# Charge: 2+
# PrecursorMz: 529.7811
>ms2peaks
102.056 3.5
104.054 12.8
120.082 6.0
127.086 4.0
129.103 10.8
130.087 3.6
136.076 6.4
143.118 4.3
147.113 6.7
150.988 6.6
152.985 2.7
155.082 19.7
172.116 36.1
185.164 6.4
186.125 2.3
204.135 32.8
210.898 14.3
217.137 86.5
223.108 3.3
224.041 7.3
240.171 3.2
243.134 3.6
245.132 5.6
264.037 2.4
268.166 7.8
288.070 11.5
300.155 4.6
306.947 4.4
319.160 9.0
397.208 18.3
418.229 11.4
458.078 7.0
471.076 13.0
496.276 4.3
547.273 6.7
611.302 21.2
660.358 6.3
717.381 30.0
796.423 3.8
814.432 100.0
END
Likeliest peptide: MLPGLEVDGK
Estimated confidence: 0.99
Calculated monoisotopic mass: 1057.5478 Da | Precursor error: -0.1 ppm | Share of listed intensity explained: 75% | Cleavages seen: 8 of 9 | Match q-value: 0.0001 | From protein: Dihydrolipoyl dehydrogenase (bfmBC, P54533) | Residues the ladder does not order: M1-L2
Interpreted peaks: 147.113 [y1], 204.135 [y2], 319.160 [y3], 418.229 [y4], 547.273 [y5], 660.358 [y6], 717.381 [y7], 814.432 [y8], 245.132 [b2], 129.103 [y1-H2O], 130.087 [y1-NH3], 186.125 [y2-H2O], 796.423 [y8-H2O], 217.137 [a2], 127.086 [PG-CO internal], 155.082 [PG internal], 243.134 [LE internal], 268.166 [LPG internal], 300.155 [GLE internal], 397.208 [PGLE internal], 496.276 [PGLEV internal], 611.302 [PGLEVD internal], 102.056 [immonium E], 104.054 [immonium M]

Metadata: Organism of origin: Bacillus subtilis subsp. subtilis str. 168. Conditions of this sample: strain: 168. The protease here was trypsin. MS used: Q Exactive.